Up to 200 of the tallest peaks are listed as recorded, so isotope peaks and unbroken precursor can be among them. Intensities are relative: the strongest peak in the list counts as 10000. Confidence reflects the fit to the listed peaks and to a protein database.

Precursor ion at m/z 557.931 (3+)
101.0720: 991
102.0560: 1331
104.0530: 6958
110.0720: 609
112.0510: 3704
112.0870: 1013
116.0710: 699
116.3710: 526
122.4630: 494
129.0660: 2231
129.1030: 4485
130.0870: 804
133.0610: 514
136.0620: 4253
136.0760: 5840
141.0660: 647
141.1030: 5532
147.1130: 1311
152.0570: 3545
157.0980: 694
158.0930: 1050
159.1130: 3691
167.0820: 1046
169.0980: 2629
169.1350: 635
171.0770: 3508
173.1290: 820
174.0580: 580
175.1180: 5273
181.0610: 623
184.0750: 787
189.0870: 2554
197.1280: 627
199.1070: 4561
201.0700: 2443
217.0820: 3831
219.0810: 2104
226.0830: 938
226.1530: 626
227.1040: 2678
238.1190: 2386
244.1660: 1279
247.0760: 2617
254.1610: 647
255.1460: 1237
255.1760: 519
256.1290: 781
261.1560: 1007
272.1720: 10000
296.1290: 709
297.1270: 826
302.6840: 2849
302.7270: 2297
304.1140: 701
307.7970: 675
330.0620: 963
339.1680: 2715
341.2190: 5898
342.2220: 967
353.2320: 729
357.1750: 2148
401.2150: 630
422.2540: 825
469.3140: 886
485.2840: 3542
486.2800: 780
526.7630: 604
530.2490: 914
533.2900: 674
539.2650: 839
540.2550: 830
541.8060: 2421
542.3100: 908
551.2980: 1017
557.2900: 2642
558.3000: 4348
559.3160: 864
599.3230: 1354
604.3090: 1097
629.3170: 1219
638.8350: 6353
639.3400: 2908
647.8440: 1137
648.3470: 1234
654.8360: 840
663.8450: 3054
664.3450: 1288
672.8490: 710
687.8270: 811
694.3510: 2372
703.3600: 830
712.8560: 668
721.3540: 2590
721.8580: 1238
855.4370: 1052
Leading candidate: APEPVRS(ph)PEVEEPR
Match confidence: 99%
Other contenders: nothing close
Modified residues: phosphorylation on S7
Elemental formula: C68H111N20O27P
Monoisotopic mass: 1670.7665 Da
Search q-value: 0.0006
From protein: SH3 domain-containing protein (NCU07012, Q7S8D4)
Residues: 525-538
Precursor neutral mass: 1670.771 Da
Order not shown by the fragments: A1-P2, P4-S7, P8-E9
Ions assigned: 102.0560 [immonium E], 112.0870 [immonium R-NH3], 141.1030 [a2], 158.0930 [y1-NH3], 169.0980 [b2], 175.1180 [y1], 254.1610 [y2-H2O], 255.1460 [y2-NH3], 272.1720 [y2], 353.2320 [internal PVR], 401.2150 [y3], 530.2490 [y4], 629.3170 [y5], 638.8350 [y11-H3PO4(2+)], 639.3400 [y11-H3PO4(2+) iso1], 687.8270 [y11(2+)], 703.3600 [y12-H3PO4(2+)], 855.4370 [y7]

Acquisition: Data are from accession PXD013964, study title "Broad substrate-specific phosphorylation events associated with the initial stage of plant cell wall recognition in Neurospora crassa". Material from Neurospora crassa was analysed. Sample details: strain: FGSC 2489; genotype: wild type; medium: Vogel's salts, pre-grown on 2% sucrose; treatment: glucomannodextrins; dose: 2 mM; time: 2 minute; extract: IMAC phosphopeptide enrichment. Protein digestion was performed with trypsin. For these measurements the instrument was Q Exactive.